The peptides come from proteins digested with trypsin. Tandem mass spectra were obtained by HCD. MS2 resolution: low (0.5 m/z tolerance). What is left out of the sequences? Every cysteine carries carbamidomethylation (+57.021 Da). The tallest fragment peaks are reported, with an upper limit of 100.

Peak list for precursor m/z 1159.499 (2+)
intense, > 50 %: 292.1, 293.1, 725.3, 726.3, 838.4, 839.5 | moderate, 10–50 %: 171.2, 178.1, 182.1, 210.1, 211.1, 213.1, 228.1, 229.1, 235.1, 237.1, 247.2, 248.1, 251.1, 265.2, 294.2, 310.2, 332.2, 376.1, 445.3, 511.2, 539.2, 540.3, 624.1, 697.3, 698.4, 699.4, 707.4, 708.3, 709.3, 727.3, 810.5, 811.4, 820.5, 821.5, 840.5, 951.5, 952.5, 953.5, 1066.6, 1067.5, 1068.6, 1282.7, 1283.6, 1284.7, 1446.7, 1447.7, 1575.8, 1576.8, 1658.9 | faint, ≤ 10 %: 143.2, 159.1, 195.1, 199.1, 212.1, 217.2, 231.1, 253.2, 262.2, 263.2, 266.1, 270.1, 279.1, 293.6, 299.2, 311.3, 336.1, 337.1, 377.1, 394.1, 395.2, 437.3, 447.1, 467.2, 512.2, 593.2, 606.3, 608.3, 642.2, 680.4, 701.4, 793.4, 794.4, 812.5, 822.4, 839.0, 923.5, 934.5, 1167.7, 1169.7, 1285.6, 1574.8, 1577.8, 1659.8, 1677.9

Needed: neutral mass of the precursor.
2316.983 Da, the result of (m/z minus 1.00728) times 2.

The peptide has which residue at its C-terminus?
Tyrosine (Y).

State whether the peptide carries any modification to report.
No, nothing to report.

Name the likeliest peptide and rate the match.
{"GNDDHWIIDTDYETYAVQY": 0.99}

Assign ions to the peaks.
182.1: y1, 310.2: y2, 539.2: b5, 725.3: b6, 838.4: b7, 951.5: b8, 1066.6: b9, 1167.7: b10, 1282.7: b11, 1574.8: b13, 292.1: y2-H2O, 270.1: b3-NH3, 707.4: b6-H2O, 820.5: b7-H2O, 934.5: b8-NH3, 511.2: a5, 697.3: a6, 810.5: a7, 923.5: a8, 159.1: imm(W)